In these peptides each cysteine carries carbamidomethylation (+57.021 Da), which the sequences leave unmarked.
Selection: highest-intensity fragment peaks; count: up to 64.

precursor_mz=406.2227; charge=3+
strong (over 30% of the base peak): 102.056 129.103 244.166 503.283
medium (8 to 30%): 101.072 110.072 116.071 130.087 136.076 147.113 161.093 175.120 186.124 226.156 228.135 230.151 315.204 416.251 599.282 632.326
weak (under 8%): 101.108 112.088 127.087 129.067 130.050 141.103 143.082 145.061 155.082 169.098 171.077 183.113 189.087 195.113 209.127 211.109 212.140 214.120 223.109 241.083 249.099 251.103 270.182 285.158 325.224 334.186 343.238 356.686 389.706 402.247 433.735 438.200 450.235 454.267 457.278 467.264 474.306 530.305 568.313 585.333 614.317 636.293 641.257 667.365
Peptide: TKLNQESTAPK (almost certain, 99%)
Elemental formula: C51H89N15O19
Calculated monoisotopic mass: 1215.6459 Da
Mass error: +0.3 ppm
Explained intensity: 63%
Cleavages seen: 9 of 10
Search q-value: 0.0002
From protein: Mediator of DNA damage checkpoint protein 1 (MDC1, Q14676)
Residues: 1884-1894
Ions assigned:
ion	m/z
y2	244.166
y1-H2O	129.103
imm. E	102.056
y5	503.283
imm. Q	101.072
y1	147.113
y2-H2O	226.156
y3	315.204
b2	230.151
y1-NH3	130.087
y4	416.251
y6	632.326
b5-NH3	568.313
b2-H2O	212.140
imm. K	101.108
b4	457.278
b5	585.333
b3	343.238
y6-H2O	614.317
b3-H2O	325.224

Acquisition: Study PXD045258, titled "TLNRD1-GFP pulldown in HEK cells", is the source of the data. The sample comes from Homo sapiens. Digestion of the proteins employed trypsin. Note that the data were acquired on Orbitrap Fusion Lumos with HCD fragmentation.